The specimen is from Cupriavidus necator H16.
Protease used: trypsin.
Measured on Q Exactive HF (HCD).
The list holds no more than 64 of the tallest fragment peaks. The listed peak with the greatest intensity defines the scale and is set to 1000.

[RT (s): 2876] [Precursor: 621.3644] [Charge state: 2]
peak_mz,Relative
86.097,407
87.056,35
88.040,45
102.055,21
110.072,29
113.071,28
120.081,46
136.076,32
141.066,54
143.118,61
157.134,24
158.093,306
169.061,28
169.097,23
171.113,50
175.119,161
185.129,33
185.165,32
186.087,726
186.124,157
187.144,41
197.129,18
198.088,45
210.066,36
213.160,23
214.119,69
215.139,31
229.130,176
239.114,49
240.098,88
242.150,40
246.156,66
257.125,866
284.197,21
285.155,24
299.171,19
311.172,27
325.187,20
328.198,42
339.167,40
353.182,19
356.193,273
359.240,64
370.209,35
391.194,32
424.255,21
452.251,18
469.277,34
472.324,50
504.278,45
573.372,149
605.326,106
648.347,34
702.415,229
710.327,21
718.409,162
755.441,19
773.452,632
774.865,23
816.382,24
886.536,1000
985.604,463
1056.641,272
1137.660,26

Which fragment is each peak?
y1 +R	175.12
y2 +A	246.16
y3 +I	359.24
y4 +L	472.32
y5 +T	573.37
y6 +E	702.42
y7 +A	773.45
y8 +L	886.54
y9 +V	985.60
y10 +A	1056.64
b2 +NA	186.09
b3 +A	257.13
b4 +V	356.19
b5 +L	469.28
y7-18	755.44
b2-17	169.06
b3-18	239.11
b3-17	240.10
b4-17	339.17
b5-17	452.25
a1	87.06
a2	158.09
a3	229.13
a4	328.20
int(AV-28)	143.12
int(LA-28)	157.13
int(AV)	171.11
int(LA)	185.13
int(VL-28)	185.17
int(TL-28)	187.14
int(TL-18)	197.13
int(VL)	213.16
int(TL)	215.14
int(AAV)	242.15
int(AVL)	284.20
imm L/I	86.10
imm E	102.06

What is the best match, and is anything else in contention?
{"NAAVLAETLIAR": "confident, 99%"}